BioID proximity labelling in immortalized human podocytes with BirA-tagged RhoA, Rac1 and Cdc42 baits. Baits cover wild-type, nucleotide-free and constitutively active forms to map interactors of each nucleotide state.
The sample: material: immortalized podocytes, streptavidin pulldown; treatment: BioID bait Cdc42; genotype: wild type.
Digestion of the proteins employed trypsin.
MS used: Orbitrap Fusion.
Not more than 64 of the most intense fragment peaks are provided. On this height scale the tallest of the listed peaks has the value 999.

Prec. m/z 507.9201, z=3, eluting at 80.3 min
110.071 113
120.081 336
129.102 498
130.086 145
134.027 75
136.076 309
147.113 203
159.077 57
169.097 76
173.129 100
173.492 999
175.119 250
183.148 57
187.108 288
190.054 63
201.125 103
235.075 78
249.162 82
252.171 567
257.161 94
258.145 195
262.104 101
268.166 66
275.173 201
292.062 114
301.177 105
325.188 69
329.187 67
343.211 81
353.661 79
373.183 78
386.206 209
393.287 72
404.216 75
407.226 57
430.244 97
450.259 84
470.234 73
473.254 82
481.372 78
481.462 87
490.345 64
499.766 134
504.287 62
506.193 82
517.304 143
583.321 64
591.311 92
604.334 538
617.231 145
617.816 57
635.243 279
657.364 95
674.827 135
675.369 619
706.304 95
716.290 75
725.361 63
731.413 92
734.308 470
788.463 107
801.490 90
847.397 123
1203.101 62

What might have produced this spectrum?
C(cm)TDKEVLASLEQK, probability 99%

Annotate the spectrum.
147.113 → y1 +K
275.173 → y2 +Q
404.216 → y3 +E
517.304 → y4 +L
604.334 → y5 +S
675.369 → y6 +A
788.463 → y7 +L
506.193 → b4
635.243 → b5 +E
734.308 → b6 +V
847.397 → b7 +L
129.102 → y1-18
130.086 → y1-17
257.161 → y2-18
258.145 → y2-17
386.206 → y3-18
657.364 → y6-18
329.187 → y6-18^2
617.231 → b5-18
716.290 → b6-18
134.027 → a1
235.075 → a2

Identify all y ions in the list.
y1, y2, y3, y4, y5, y6 and y7.

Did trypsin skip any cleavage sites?
1: after K4.